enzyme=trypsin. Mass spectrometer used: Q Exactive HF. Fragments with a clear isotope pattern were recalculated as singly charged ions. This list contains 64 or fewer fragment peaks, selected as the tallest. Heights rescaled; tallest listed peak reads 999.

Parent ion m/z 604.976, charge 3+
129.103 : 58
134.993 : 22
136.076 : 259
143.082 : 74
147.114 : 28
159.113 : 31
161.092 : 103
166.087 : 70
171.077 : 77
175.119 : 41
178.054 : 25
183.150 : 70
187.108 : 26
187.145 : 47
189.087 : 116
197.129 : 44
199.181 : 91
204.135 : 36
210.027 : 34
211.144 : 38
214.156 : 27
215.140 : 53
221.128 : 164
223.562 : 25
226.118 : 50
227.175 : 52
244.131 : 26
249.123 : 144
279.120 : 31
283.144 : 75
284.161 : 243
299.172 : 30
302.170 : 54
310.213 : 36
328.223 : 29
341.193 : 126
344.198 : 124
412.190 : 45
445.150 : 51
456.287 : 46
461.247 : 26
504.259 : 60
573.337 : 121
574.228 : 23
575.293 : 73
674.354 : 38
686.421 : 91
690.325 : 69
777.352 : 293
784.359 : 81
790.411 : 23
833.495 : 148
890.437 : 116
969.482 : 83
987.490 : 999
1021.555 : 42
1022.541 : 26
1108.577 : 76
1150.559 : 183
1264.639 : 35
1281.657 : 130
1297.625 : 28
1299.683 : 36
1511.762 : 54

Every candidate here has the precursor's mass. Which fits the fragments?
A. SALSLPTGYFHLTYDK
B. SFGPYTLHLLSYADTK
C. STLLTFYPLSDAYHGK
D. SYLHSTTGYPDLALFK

C. Matches among the b and y ions: 1 for A, 1 for B, 14 for C and 2 for D.

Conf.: 99%
Annotated peaks: [(147.11, "y1 +K"), (204.14, "y2 +G"), (341.19, "y3 +H"), (504.26, "y4 +Y"), (575.29, "y5 +A"), (690.33, "y6 +D"), (777.35, "y7 +S"), (890.44, "y8 +L"), (987.49, "y9 +P"), (1150.56, "y10 +Y"), (1297.63, "y11 +F"), (1511.76, "y13 +LT"), (189.09, "b2 +ST"), (302.17, "b3 +L"), (129.10, "y1-H2O"), (187.11, "y2-NH3"), (969.48, "y9-H2O"), (171.08, "b2-H2O"), (284.16, "b3-H2O"), (161.09, "a2"), (183.15, "int(PL-CO)"), (187.15, "int(TL-CO)"), (197.13, "int(TL-H2O)"), (199.18, "int(LL-CO)"), (211.14, "int(PL)"), (215.14, "int(TL)"), (221.13, "int(TF-CO)"), (227.18, "int(LL)"), (249.12, "int(TF)"), (310.21, "int(TLL-H2O)"), (328.22, "int(TLL)"), (412.19, "int(TFY)"), (136.08, "immonium Y")]